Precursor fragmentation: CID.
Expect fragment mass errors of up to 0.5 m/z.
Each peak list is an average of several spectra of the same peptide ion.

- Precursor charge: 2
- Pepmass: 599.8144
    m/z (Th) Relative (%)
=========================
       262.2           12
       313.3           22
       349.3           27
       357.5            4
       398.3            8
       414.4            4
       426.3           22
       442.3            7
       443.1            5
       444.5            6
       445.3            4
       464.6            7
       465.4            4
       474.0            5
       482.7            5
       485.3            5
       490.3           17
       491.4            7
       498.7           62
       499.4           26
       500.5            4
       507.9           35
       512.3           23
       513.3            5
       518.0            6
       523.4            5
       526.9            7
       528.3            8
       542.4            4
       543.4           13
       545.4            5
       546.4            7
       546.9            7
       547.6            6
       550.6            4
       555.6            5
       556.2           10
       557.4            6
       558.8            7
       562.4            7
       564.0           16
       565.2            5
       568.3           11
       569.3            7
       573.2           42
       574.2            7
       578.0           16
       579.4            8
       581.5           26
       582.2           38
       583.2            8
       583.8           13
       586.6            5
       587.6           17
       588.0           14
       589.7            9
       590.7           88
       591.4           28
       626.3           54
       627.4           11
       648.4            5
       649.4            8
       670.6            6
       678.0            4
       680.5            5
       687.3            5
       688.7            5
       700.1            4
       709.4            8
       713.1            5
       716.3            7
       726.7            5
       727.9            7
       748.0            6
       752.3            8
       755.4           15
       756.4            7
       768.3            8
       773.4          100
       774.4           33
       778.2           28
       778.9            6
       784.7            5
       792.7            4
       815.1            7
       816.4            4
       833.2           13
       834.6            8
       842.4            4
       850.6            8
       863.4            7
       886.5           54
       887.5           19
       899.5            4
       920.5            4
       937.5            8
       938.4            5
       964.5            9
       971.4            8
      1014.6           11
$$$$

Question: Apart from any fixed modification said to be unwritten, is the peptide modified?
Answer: None to report.

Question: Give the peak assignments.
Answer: y2+ 262.2, y3+ 349.3, y4+ 512.3, y5+ 626.3, y6+ 773.4, y7+ 886.5, y8+ 1014.6, y8++ 507.9, y9++ 543.4, b3+ 313.3, b4+ 426.3, b7+ 850.6, b8+ 937.5, y6-H2O+ 755.4, b8-NH3+ 920.5, a4+ 398.3, precursor-H2O++ 590.7, y4+ isotope 513.3, y5+ isotope 627.4, y6+ isotope 774.4, y7+ isotope 887.5, b8+ isotope 938.4

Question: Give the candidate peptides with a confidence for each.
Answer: LAQLFNYSSR
Confidence in the match: very high
Next best: none

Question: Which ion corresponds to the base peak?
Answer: m/z 773.4 corresponds to y6+, i.e. the last 6 residues (FNYSSR), charge 1+.

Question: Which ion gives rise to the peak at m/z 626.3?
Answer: m/z 626.3 is due to y5+, that is, the last 5 residues (NYSSR), charge 1+.

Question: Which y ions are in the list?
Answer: y2, y3, y4, y5, y6, y7, y8 and y9.

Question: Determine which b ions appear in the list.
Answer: b3, b4, b7 and b8.